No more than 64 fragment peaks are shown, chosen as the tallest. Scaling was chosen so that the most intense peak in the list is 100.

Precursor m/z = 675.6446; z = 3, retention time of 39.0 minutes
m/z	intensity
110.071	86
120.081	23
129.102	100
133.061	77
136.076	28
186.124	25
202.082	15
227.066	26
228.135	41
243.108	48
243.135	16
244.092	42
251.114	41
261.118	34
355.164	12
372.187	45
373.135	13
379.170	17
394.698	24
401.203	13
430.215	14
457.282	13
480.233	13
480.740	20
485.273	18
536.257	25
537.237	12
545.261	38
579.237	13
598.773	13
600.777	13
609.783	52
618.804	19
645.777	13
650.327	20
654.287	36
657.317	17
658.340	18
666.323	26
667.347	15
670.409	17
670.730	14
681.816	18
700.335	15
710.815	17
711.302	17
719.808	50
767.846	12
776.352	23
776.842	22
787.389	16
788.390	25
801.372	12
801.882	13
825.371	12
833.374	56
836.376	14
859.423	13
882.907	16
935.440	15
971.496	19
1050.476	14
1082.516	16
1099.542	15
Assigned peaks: y1 = 133.061, b14^2+ = 833.374, b12^2+ = 719.808, y2-H2O = 243.108, y2-NH3 = 244.092, b11^2+ = 654.287, y2 = 261.118, b13^2+ = 776.352, b12-NH3^2+ = 711.302, b15^2+ = 882.907, b8 = 935.440, b9 = 1050.476, b7 = 836.376, b5 = 579.237, b11-NH3^2+ = 645.777, internal DEQ = 373.135
Candidates:
#1 GRM[Oxidation]SMKEVDEQMLNVQN (50%)
#2 GRMSM[Oxidation]KEVDEQMLNVQN (45%)
Too few site-determining ions to place the modification firmly.

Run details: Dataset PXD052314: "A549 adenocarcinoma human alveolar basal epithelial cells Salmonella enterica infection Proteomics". Organisms in this study: Escherichia coli and Homo sapiens. The spectra come from peptides that were not subjected to protease digestion. MS2 spectra: HCD, acquired on Orbitrap Exploris 480.